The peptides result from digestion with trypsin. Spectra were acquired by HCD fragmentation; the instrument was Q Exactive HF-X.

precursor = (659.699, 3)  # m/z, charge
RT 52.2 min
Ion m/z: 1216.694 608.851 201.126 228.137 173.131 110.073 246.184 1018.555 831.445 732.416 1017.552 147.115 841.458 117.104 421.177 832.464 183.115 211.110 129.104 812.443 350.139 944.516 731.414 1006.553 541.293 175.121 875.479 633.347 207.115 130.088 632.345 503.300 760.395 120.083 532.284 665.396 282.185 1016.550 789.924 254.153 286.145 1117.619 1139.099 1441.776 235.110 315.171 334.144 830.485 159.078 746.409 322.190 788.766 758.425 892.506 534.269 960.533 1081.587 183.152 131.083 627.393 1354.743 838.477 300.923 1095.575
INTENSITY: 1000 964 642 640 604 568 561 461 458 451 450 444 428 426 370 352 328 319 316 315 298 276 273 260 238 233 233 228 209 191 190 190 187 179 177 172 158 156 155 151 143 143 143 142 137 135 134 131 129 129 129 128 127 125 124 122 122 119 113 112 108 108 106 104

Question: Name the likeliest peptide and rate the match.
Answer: VQSFDALPINAQNYLKR
Estimated probability: 99%

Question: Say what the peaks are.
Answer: 120.083 = immonium F, 175.121 = y1+, 211.110 = b2-NH3+, 228.137 = b2+, 282.185 = ALP internal, 315.171 = b3+, 334.144 = FDA internal, 350.139 = SFD internal, 421.177 = SFDA internal, 608.851 = y10++, 665.396 = y11++, 758.425 = y13++, 875.479 = y15++, 892.506 = y7+, 1006.553 = y8+, 1216.694 = y10+
Likely interfering peptide: LSVGEVVEGTVAR/2 at m/z 658.37, with 201.126 = b2+, 503.300 = y5+, 632.345 = y6+, 731.414 = y7+, 830.485 = y8+, 1016.550 = y10+